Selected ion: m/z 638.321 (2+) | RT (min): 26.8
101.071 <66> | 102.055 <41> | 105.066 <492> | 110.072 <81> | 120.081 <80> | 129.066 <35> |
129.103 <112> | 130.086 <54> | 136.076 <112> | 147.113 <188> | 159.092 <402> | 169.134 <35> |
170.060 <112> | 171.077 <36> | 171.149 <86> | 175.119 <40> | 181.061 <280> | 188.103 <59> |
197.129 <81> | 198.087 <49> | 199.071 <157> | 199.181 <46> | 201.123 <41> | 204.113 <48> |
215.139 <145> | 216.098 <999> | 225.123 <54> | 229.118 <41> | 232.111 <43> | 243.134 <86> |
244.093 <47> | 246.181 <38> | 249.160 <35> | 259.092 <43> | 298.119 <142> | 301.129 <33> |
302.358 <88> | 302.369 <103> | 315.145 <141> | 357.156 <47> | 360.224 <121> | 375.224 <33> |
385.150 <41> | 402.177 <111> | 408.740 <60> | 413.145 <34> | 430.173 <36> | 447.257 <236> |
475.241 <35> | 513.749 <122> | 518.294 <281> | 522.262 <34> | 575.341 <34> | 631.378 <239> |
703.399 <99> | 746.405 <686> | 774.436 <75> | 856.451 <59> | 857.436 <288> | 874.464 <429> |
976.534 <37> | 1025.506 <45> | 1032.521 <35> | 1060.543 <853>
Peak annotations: y1 +K 147.113 | y2 +V 246.181 | y4 +GG 360.224 | y5 +S 447.257 | y6 +A 518.294 | y7 +L 631.378 | y8 +D 746.405 | y9 +Q 874.464 | y10 +W 1060.543 | b2 +SQ 216.098 | b3 +W 402.177 | y1-H2O 129.103 | y1-NH3 130.086 | y9-H2O 856.451 | y9-NH3 857.436 | y10-NH3^2 522.262 | b2-H2O 198.087 | b2-NH3 199.071 | b3-NH3 385.150 | a2 188.103 | int. DL-CO 201.123 | int. DL 229.118 | int. QD 244.093 | int. QW 315.145 | int. WQD 430.173 | Q immonium 101.071 | W immonium 159.092
Sequence: SQWQDLASGGVK
Certainty: 99%
Runners-up: n/a
Formula: C55H86N16O19; Theoretical neutral mass: 1274.6255 Da; Intensity explained: 66%; Backbone bonds with an ion: 9 of 11; Observed mass: 1274.627 Da

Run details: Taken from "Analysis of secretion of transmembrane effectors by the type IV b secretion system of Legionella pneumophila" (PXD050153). Organism of origin: Legionella pneumophila. Peptides were produced with trypsin as the protease. Acquisition details: instrument Q Exactive, fragmentation HCD.